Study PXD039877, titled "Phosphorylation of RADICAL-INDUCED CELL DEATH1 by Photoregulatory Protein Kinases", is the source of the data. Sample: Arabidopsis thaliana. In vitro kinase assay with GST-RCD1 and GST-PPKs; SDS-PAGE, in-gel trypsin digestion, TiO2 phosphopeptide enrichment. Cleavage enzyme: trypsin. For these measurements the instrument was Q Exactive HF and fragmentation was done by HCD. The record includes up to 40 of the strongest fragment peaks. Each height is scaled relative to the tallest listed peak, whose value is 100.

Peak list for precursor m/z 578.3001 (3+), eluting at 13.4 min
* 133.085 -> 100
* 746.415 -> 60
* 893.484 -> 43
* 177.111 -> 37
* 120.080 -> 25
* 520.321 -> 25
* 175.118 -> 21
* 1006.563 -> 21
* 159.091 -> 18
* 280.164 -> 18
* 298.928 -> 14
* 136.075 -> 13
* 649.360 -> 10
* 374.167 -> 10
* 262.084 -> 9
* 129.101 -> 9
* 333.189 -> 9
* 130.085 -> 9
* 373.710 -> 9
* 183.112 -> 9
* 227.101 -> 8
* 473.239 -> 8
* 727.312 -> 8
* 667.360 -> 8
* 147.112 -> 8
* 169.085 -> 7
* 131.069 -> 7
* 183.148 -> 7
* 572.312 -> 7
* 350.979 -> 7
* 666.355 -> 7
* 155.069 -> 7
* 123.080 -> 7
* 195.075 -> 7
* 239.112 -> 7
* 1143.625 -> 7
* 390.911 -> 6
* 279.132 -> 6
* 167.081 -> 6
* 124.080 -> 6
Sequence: INM[Oxidation]NTHIFPEFVVR
Confidence in the match: confident
Mods: oxidation on M3
Molecular formula: C79H121N21O21S
Bonds covered: 7 of 13
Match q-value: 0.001
Precursor neutral mass: 1731.878 Da
Cleavage: one end was not made by the enzyme
Order taken from the database: I1-T5, F11-V13
Matched peaks: 120.080 = immonium F; 175.118 = y1; 373.710 = y6^2; 374.167 = FPE internal; 473.239 = PEFV internal; 520.321 = y4; 572.312 = y9^2; 649.360 = y5; 727.312 = b6; 746.415 = y6; 893.484 = y7; 1006.563 = y8; 1143.625 = y9